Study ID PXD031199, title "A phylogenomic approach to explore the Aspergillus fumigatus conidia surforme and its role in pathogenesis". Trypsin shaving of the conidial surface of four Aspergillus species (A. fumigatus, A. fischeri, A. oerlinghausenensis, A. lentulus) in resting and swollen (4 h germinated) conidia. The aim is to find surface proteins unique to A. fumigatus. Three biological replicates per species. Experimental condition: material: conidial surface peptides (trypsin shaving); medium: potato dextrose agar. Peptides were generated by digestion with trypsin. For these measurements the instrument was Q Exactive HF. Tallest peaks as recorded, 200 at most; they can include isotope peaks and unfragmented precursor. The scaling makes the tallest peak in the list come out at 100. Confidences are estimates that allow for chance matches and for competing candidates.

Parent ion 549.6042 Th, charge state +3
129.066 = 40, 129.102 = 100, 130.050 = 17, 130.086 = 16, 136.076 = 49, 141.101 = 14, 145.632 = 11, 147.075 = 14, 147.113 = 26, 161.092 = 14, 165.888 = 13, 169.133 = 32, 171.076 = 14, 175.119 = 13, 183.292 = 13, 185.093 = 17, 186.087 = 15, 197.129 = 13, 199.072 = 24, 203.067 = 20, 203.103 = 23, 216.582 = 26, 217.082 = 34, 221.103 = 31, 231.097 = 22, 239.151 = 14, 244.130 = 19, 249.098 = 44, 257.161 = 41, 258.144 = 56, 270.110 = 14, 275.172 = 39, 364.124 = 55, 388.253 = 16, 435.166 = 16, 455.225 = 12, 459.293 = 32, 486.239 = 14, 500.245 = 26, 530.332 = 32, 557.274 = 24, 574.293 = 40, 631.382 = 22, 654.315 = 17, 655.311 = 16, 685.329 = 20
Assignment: AGAKGDGQTDDTAAIQK (high, 99%)
Molecular formula: C66H111N21O28 | Intensity explained: 46% | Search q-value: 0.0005 | Measured neutral mass: 1645.791 Da | Stretches of unproven order: A1-G2, A3-D6, T9-D11
Interpreted peaks:
147.113: y1 +K
275.172: y2 +Q
388.253: y3 +I
459.293: y4 +A
530.332: y5 +A
631.382: y6 +T
574.293: y11(2+)
129.066: b2 +AG
500.245: b6
557.274: b7 +G
685.329: b8 +Q
129.102: y1-H2O
130.086: y1-NH3
258.144: y2-NH3
257.161: y5-NH3(2+)
244.130: internal TAA